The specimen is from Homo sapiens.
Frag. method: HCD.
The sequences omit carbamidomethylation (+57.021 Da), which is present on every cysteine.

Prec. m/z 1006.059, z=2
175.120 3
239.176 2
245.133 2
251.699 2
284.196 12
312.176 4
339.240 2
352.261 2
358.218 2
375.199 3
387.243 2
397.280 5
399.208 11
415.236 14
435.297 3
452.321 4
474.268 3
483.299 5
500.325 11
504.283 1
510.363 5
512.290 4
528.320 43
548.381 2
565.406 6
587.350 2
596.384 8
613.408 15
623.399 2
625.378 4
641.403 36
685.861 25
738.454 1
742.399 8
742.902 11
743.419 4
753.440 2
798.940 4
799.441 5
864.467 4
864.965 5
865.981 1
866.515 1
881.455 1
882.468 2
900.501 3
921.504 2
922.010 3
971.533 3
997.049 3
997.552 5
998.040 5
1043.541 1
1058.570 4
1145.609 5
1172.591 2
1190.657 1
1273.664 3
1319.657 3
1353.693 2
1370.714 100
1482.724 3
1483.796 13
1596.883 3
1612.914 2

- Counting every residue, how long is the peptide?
  18 residues.

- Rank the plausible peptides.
  1. GLLMLLPQSSAFQLLSHR	secure, 99%

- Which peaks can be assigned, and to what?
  {"y1": 175.120, "internal-LM": 245.133, "b3": 284.196, "y2": 312.176, "internal-LLM": 358.218, "a4": 387.243, "y3": 399.208, "b4": 415.236, "a5": 500.325, "y4": 512.290, "b5": 528.320, "a6": 613.408, "b6-H2O": 623.399, "y5": 625.378, "b6": 641.403, "y12++": 685.861, "b7": 738.454, "y13++": 742.399, "y13++ isotope": 742.902, "y6": 753.440, "y14++": 798.940, "y14++ isotope": 799.441, "y15++": 864.467, "y15++ isotope": 864.965, "b8": 866.515, "y7": 900.501, "y8": 971.533, "precursor-H2O++": 997.049, "precursor-NH3++": 997.552, "y9": 1058.570, "y10": 1145.609, "y11": 1273.664, "y12-NH3": 1353.693, "y12": 1370.714, "y13": 1483.796, "y14": 1596.883, "b15": 1612.914}

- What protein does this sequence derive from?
  Protein VAC14 homolog (VAC14, Q08AM6), residues 699 to 716.

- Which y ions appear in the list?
  y1, y2, y3, y4, y5, y6, y7, y8, y9, y10, y11, y12, y13, y14 and y15.

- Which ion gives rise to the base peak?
  The peak at m/z 1370.714 is y12: the last 12 residues (PQSSAFQLLSHR), charge 1+.

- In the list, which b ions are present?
  b3, b4, b5, b6, b7, b8 and b15.